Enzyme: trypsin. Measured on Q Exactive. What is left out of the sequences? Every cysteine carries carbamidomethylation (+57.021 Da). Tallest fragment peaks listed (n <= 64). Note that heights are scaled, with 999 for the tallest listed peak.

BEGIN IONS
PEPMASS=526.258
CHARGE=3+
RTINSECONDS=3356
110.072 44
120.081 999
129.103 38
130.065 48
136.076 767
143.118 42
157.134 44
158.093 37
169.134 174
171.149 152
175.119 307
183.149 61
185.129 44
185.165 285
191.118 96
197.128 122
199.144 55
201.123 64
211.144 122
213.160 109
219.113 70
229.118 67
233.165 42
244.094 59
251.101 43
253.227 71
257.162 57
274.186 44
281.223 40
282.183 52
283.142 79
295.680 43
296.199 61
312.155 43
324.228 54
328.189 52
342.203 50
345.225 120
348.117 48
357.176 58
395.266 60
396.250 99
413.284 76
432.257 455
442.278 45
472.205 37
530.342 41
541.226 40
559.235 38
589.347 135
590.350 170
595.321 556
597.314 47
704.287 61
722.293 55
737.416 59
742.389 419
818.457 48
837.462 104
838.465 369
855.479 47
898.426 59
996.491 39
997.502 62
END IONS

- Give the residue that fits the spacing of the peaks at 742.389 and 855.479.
  Taking the difference yields 113.090, in agreement with leucine or isoleucine (L/I), residue mass 113.084.

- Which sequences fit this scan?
  QDIDSYLFYSAVR
Confidence: 99%

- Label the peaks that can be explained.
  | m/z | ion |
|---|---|
| 120.081 | immonium F |
| 136.076 | immonium Y |
| 158.093 | y1-NH3 |
| 175.119 | y1 |
| 201.123 | int(DI-CO) |
| 229.118 | int(DI) |
| 244.094 | b2 |
| 251.101 | int(SY) |
| 257.162 | y2-NH3 |
| 274.186 | y2 |
| 345.225 | y3 |
| 357.176 | b3 |
| 432.257 | y4 |
| 472.205 | b4 |
| 541.226 | b5-H2O |
| 559.235 | b5 |
| 595.321 | y5 |
| 704.287 | b6-H2O |
| 722.293 | b6 |
| 742.389 | y6 |
| 837.462 | y7-H2O |
| 855.479 | y7 |

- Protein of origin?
  Halogenase (FRAAL0926, Q0RS73), residues 126 to 138.